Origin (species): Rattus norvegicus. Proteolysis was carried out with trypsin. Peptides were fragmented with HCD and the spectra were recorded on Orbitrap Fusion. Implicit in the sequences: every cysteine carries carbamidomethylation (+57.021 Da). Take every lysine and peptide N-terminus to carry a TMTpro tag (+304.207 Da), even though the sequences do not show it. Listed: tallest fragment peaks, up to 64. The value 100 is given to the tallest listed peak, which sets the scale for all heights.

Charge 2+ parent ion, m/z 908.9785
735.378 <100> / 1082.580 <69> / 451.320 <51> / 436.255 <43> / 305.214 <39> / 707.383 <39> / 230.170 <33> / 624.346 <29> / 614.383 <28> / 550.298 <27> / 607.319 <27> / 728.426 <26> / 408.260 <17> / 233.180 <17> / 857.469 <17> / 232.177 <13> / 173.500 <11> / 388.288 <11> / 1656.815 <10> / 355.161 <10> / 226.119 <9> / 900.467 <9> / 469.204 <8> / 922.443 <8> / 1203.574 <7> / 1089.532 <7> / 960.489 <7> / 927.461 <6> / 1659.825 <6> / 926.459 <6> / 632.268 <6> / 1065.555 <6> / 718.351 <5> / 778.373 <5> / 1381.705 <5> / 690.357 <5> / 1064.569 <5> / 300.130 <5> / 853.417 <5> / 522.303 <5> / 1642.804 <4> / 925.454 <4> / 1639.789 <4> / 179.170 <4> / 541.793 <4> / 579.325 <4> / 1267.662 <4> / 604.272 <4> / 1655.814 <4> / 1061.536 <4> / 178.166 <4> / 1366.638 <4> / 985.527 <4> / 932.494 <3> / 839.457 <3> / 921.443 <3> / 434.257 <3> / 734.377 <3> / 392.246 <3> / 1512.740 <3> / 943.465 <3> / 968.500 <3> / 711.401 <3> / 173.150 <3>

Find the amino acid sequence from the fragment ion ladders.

Given a precursor m/z of 908.9785 and a charge of 2+, the neutral mass equals 1815.942 Da.

y ladder from the C-terminus, baseline water + proton = 19.018:
y1 451.320: +432.302 = K(+304.21)
y2 614.383: +163.063 = Y
y3 728.426: +114.043 = N
y4 857.469: +129.043 = E
y5 985.527: +128.058 = Q
y6 1082.580: +97.053 = P
y8 1267.662: +185.082 = a gap that may be A + N, or G + Q (this step gives no order)
y9 1381.705: +114.043 = N
The last y ion falls 435.24 short of MH+, which corresponds to M with the terminal +304.21

b series, N-terminal residue first, counted from a proton (1.007):
b1 436.255: +435.248 = M with the terminal +304.21
b2 550.298: +114.043 = N
b3 607.319: +57.021 = G
b4 735.378: +128.059 = Q
b6 960.489: +225.111 = a gap that may be P + Q (this step gives no order)
b7 1089.532: +129.043 = E
b8 1203.574: +114.042 = N
b9 1366.638: +163.064 = Y
The gap from the last b ion to the whole peptide (MH+, less water) is 432.30, which corresponds to K(+304.21)

MNGQPQENYK, calculated mass 1815.943 Da, is the peptide that was matched.

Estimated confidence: 0.99
Peak identities: 451.320 y1; 614.383 y2; 728.426 y3; 857.469 y4; 985.527 y5; 1082.580 y6; 541.793 y6 2+; 1267.662 y8; 1381.705 y9; 436.255 b1; 550.298 b2; 607.319 b3; 735.378 b4; 960.489 b6; 1089.532 b7; 1203.574 b8; 1366.638 b9; 711.401 y3-NH3; 839.457 y4-H2O; 968.500 y5-NH3; 1064.569 y6-H2O; 1065.555 y6-NH3; 718.351 b4-NH3; 943.465 b6-NH3; 408.260 a1; 522.303 a2; 579.325 a3; 707.383 a4; 932.494 a6; 1061.536 a7; 900.467 precursor-NH3 2+; 226.119 int QP; 300.130 int NGQ; 355.161 int PQE; 469.204 int PQEN; 632.268 int PQENY; 305.214 cleaved tag